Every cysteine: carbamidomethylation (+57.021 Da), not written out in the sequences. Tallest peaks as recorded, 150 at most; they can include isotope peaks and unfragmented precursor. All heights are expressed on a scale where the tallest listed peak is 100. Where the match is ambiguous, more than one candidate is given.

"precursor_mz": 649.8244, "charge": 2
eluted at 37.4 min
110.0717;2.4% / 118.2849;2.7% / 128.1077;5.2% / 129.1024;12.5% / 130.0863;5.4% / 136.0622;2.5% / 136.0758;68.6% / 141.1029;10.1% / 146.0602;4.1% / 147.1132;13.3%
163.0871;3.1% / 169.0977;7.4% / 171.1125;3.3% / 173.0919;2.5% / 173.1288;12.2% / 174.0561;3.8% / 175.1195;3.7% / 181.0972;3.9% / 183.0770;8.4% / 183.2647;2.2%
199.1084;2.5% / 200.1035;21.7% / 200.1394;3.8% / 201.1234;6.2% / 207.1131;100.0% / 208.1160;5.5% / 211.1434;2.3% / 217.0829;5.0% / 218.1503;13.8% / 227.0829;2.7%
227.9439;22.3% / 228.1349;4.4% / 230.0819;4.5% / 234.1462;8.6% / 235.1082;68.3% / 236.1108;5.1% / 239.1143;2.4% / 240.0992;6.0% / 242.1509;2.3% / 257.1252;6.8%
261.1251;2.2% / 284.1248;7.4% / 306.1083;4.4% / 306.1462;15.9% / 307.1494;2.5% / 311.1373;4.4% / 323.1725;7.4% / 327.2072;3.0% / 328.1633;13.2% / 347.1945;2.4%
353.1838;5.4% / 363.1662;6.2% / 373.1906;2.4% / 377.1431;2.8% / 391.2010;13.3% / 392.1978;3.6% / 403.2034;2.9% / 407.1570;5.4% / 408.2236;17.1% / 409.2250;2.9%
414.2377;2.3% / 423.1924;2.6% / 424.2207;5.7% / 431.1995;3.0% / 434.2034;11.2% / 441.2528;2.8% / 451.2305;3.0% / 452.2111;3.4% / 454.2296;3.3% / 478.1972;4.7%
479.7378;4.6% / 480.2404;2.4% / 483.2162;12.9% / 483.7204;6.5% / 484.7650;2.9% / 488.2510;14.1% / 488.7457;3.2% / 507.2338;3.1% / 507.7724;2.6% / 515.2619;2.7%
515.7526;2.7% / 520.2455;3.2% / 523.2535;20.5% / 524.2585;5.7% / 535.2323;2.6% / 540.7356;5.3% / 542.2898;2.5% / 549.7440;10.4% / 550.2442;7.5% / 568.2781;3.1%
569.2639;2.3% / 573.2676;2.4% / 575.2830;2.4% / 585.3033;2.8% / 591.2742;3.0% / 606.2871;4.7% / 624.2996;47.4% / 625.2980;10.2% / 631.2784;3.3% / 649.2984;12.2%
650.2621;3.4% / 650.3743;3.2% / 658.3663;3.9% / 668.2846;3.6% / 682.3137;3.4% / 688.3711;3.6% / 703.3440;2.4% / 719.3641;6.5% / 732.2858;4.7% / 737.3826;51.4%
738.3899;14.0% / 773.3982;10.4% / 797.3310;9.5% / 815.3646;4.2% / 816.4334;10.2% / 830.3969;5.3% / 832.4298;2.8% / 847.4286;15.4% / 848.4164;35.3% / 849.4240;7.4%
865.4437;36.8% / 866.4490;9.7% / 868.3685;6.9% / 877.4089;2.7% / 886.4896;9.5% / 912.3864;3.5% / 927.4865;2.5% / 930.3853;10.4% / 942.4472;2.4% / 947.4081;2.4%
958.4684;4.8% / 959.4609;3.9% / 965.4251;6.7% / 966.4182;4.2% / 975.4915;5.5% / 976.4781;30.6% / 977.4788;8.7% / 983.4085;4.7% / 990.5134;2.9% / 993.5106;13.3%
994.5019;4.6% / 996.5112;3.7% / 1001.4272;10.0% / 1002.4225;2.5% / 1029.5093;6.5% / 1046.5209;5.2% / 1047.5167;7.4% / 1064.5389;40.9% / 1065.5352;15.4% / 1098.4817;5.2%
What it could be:
1) AYAQQLTDW[+3.9949]AK, 0.90
Modifications: oxidation to kynurenine on W9 | Chemical formula: C58H87N15O19 | Monoisotopic mass: 1297.6303 Da | Precursor mass error: +3.1 ppm | Bond coverage: 9 of 10 | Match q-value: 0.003 | Measured neutral mass: 1297.634 Da | Order taken from the database: A1-Y2
Matched peaks: 147.1132: y1 +K, 218.1503: y2 +A, 408.2236: y3 +W[+3.9949], 523.2535: y4 +D, 624.2996: y5 +T, 737.3826: y6 +L, 865.4437: y7 +Q, 993.5106: y8 +Q, 1064.5389: y9 +A, 235.1082: b2 +AY, 306.1462: b3 +A, 434.2034: b4 +Q, 129.1024: y1-H2O, 130.0863: y1-NH3, 200.1394: y2-H2O, 201.1234: y2-NH3, 391.2010: y3-NH3, 606.2871: y5-H2O, 847.4286: y7-H2O, 848.4164: y7-NH3, 424.2207: y7-H2O^2, 975.4915: y8-H2O, 976.4781: y8-NH3, 488.2510: y8-H2O^2, 488.7457: y8-NH3^2, 1046.5209: y9-H2O, 1047.5167: y9-NH3, 207.1131: a2, 200.1035: internal AQ, 217.0829: internal TD, 242.1509: internal QL, 257.1252: internal QQ, 306.1083: internal DW[+3.9949], 328.1633: internal AQQ, 363.1662: internal YAQ, 377.1431: internal DW[+3.9949]A, 407.1570: internal TDW[+3.9949], 478.1972: internal TDW[+3.9949]A, 136.0758: Y immonium, 208.1160: a2 13C, 236.1108: b2 13C, 307.1494: b3 13C, 409.2250: y3 13C, 524.2585: y4 13C, 625.2980: y5 13C, 738.3899: y6 13C, 849.4240: y7-NH3 13C, 866.4490: y7 13C, 977.4788: y8-NH3 13C, 1065.5352: y9 13C

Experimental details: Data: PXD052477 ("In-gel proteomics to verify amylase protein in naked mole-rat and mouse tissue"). The study's record names Mus musculus and Heterocephalus glaber. The study asks how naked mole-rat hearts handle glycogen under anoxia and whether amylase protein is present in naked mole-rat and mouse organs. Heart, liver and brain homogenates from both species were separated by SDS-PAGE, and bands in the expected amylase size ranges were excised and analysed by proteomics to verify amylase. Sample details: extract: in-gel tryptic digest. Proteolysis: trypsin. Spectra were acquired by HCD fragmentation; the instrument was Orbitrap Exploris 480.